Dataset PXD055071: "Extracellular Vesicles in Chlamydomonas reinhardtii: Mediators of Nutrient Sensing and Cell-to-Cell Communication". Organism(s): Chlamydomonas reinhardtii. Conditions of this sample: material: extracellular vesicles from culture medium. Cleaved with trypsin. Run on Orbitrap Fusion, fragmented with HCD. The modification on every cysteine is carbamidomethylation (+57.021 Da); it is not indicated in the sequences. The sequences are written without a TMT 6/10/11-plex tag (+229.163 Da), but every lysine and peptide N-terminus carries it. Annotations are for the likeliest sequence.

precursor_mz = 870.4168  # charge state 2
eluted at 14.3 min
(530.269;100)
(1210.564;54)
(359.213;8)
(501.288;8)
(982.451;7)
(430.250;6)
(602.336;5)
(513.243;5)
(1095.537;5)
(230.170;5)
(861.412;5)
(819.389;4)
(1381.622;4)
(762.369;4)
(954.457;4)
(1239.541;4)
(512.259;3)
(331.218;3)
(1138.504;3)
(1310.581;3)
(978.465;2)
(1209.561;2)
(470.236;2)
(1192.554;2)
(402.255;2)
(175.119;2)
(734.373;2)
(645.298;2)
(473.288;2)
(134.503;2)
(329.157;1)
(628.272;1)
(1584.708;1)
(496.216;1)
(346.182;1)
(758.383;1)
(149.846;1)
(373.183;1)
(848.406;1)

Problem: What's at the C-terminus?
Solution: The residue is arginine (R).

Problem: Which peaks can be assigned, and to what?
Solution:
y1 +R 175.12
y4 +GGG 346.18
y6 +PS 530.27
y7 +D 645.30
y8 +L 758.38
y10 +GY 978.47
y11 +C 1138.50
y12 +T 1239.54
y13 +A 1310.58
y14 +A 1381.62
b1 +E 359.21
b2 +A 430.25
b3 +A 501.29
b4 +T 602.34
b5 +C 762.37
b6 +G 819.39
b7 +Y 982.45
b8 +L 1095.54
b9 +D 1210.56
y4-NH3 329.16
y6-H2O 512.26
y6-NH3 513.24
y7-NH3 628.27
b9-H2O 1192.55
a1 331.22
a2 402.26
a3 473.29
a5 734.37
a7 954.46
parent-H2O^2 861.41
intact tag 230.17

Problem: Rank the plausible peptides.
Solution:
* EAATCGYLDPSGGGR: 0.99

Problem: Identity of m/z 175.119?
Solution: The peak at m/z 175.119 is y1: the last residue (R), charge 1+.

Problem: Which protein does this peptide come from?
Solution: Chitinase (CHLRE_10g458350v5, A0A2K3DBP7), residues 6324 to 6338.

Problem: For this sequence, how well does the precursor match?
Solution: From the calculated m/z, 870.4146, an error of +2.5 ppm follows.